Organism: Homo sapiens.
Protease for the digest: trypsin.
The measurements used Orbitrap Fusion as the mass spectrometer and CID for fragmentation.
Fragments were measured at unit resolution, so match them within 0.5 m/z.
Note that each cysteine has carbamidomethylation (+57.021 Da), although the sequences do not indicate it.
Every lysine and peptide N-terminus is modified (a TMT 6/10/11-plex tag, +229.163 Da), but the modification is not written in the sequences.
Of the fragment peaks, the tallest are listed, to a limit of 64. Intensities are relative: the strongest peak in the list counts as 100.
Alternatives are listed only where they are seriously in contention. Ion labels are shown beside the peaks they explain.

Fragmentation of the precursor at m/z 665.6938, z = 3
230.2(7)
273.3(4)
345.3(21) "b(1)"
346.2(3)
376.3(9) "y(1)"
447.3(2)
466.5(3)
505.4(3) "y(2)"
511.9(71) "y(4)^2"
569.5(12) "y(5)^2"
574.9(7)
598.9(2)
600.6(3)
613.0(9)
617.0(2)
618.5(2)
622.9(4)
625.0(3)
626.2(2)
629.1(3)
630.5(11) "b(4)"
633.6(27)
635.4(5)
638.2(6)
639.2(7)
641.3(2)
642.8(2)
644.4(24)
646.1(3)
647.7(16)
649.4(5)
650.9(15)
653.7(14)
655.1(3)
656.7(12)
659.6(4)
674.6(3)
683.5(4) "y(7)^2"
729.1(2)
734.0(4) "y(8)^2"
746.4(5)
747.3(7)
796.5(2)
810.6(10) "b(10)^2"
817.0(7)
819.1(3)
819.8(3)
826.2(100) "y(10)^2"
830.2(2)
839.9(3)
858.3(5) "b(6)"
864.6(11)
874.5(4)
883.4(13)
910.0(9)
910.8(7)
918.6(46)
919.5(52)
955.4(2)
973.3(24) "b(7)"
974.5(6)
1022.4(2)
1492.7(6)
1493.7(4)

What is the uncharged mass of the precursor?
1994.060 Da, which is the difference m/z − 1.00728 multiplied by 3.

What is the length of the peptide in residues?
The peptide is 11 residues long.

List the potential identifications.
* DPSTVEDKCEK, very high

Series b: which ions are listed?
b1, b4, b6, b7 and b10.

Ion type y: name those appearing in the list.
y1, y2, y4, y5, y7, y8 and y10.

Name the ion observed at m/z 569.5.
The ion at m/z 569.5 is y(5)^2, corresponding to the last 5 residues (DKCEK), charge 2+.

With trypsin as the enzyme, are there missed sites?
Count: 1. Location: after K8.